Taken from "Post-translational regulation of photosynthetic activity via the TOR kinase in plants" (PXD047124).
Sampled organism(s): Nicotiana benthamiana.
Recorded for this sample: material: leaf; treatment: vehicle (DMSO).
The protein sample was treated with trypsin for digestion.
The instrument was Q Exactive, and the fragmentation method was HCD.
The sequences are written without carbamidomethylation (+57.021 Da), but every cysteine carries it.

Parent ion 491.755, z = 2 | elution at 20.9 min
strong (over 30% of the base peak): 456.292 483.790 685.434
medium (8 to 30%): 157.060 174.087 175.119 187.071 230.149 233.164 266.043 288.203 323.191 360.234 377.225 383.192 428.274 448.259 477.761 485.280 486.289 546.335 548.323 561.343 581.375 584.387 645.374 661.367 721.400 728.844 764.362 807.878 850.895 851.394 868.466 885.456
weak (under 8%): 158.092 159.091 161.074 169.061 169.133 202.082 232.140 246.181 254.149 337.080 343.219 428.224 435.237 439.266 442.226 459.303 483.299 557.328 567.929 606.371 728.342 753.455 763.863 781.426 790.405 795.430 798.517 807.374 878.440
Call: NSGYLAMVK
Assignment confidence: strong, 90%
Backbone bonds with an ion: 6 of 8
Measured neutral mass: 981.495 Da
Stretches of unproven order: G3-Y4, V8-K9
Fragment matches: 174.087 a2 | 202.082 b2 | 246.181 y2 | 377.225 y3 | 448.259 y4 | 561.343 y5 | 781.426 y7 | 868.466 y8